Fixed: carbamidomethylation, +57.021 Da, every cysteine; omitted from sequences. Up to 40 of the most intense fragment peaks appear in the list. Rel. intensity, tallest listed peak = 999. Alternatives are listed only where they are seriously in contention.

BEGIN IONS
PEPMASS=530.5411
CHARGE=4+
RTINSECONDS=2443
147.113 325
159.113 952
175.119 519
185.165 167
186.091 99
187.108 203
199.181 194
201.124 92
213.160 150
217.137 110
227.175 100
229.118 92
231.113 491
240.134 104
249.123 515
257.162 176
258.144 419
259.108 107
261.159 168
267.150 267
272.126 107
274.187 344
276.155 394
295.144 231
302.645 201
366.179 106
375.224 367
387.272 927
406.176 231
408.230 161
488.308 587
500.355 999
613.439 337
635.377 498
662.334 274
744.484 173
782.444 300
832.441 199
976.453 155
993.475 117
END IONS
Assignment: SVLDHFNYKDGVMIIIVR
Confidence: 0.90
Alternative assignments: none
Bonds covered: 8 of 17 | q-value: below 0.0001
Assigned peaks: y1 (175.12); y2 (274.19); y3 (387.27); y4 (500.36); y5 (613.44); y6 (744.48); b2 (187.11); b8 (976.45); y2-NH3 (257.16); a2 (159.11); int. VL-CO (185.17); int. II-CO (199.18); int. LD-CO (201.12); int. VL (213.16); int. II (227.18); int. LD (229.12); int. DGV (272.13); int. LDH (366.18)
Further peaks fit a co-eluting peptide: EFFFLVEK, 2+, precursor 529.78. Ions: y1 (147.11); y2 (276.16); y3 (375.22); y4 (488.31); y5 (635.38); y6 (782.44)

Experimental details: The material is from Echinococcus multilocularis. Conditions of this sample: material: metacestode vesicle tissue; method: nanoLC C18, Q Exactive, data-dependent label-free. Protein digestion was performed with trypsin. Ions fragmented via HCD.